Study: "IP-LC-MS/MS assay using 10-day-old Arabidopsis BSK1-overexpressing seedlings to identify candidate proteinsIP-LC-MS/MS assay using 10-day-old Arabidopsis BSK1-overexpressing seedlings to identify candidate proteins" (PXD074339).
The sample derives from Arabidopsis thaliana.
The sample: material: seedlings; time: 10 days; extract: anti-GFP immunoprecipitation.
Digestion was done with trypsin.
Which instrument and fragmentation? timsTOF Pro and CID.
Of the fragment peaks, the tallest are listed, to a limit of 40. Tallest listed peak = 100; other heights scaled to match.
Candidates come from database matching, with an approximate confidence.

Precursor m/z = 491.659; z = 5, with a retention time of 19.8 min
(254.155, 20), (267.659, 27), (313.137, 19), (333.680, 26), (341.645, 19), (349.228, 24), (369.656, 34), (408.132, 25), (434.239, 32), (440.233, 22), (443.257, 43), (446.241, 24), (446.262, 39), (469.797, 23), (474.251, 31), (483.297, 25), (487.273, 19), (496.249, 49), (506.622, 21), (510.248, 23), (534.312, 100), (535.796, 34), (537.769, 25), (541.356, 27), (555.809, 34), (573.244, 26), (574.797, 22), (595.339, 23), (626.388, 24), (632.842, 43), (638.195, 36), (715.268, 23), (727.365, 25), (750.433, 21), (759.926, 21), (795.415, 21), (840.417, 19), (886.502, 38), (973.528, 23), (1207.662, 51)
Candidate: EAVKH[Carbamidomethyl]FGPAPGVPHSHSKPYVR
Confidence: unlikely, 10%
Could also be: EAVK[Carbamidomethyl]HFGPAPGVPHSHSKPYVR (unlikely, 10%); [Carbamidomethyl]-EAVKHFGPAPGVPHSHSKPYVR (unlikely, 5%); EAVKHFGPAPGVPH[Carbamidomethyl]SHSKPYVR (unlikely, 5%)
Measured neutral mass: 2453.259 Da
Fragment ions, assuming the first: 534.312 y4, 1207.662 y10, 886.502 y7, 555.809 y9++, 267.659 y4++, 537.769 b10-NH3++, 973.528 y8, 440.233 internal SHSK, 574.797 b11++, 254.155 internal PGV, 487.273 y8++